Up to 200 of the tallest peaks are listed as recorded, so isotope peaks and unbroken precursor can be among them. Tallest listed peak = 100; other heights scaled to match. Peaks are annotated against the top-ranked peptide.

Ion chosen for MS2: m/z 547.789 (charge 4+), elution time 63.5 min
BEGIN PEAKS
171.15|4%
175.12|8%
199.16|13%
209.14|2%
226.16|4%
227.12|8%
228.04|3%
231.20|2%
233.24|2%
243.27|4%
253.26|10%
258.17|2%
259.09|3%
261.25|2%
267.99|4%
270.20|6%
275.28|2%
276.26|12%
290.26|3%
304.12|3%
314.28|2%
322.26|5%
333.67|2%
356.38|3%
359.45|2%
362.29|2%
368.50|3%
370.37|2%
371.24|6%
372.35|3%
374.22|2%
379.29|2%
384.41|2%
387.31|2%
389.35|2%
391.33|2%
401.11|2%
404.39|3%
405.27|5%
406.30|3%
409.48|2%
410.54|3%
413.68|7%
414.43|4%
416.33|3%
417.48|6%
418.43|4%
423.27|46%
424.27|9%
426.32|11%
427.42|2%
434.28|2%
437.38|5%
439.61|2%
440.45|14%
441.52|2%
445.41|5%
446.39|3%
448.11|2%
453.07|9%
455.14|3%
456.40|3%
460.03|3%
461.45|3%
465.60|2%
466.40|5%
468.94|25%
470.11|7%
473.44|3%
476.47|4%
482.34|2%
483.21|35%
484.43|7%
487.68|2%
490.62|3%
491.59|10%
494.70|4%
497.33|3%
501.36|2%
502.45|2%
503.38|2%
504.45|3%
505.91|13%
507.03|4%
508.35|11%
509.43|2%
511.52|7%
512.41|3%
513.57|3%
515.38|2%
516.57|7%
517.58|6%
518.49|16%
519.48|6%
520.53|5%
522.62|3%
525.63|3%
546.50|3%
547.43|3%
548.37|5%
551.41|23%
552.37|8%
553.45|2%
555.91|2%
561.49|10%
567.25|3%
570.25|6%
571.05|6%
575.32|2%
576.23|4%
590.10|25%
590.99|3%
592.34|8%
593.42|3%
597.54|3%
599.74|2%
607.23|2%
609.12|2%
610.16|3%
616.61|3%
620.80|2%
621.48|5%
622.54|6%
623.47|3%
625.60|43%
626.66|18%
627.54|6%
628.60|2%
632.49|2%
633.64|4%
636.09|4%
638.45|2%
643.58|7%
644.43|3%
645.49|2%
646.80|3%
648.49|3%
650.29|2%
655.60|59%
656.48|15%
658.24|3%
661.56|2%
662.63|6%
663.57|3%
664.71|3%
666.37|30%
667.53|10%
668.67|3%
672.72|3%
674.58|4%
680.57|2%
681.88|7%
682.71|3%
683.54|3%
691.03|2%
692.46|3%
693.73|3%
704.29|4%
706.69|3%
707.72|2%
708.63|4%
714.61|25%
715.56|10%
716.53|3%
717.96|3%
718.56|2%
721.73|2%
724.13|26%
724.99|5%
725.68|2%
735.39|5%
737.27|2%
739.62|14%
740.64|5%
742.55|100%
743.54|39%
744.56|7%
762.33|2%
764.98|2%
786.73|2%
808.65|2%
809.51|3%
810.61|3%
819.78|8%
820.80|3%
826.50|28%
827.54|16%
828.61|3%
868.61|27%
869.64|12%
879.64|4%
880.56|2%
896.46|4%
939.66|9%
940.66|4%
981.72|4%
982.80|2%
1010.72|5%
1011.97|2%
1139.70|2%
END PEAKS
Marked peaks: 742.55 b6, 655.60 y11++, 423.27 y3, 625.60 b11++, 743.54 b6 isotope, 483.21 y12+++, 666.37 y5, 826.50 y6, 724.13 y12++, 590.10 b10++, 468.94 b8++, 551.41 y4, 827.54 y6 isotope, 440.45 b7++, 505.91 y8++, 276.26 y2, 508.35 b13+++, 561.49 y9-H2O++, 667.53 y5 isotope, 253.26 b2-NH3, 939.66 y7, 424.27 y3 isotope, 819.78 b14++, 552.37 y4 isotope, 879.64 b7, 940.66 y7 isotope, 880.56 b7 isotope, 1139.70 y9
Candidate: LRFEPVHGLEAIC(+57.02)DKFTR 99%
Modified residues: carbamidomethylation on C13
Formula: C98H154N28O27S
Intensity explained: 46%
Bond coverage: 11 of 17
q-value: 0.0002
Order not fixed by the main ion series: L1-V6, T17-R18

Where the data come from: Organism of origin: Ovis aries. The study examines how chronic oral bisphenol S exposure (0 or 50 µg/kg/day) affects the granulosa cell proteome of ewes on restricted or well-fed diets, in a 2x2 design with 4 pooled biological replicates per group. Conditions of this sample: strain: Ile-de-France; material: granulosa cells from preovulatory follicles; fraction: gel band 1. Peptides were produced with trypsin as the protease. Run on LTQ Orbitrap Velos. Fragment tolerance: 0.5 m/z.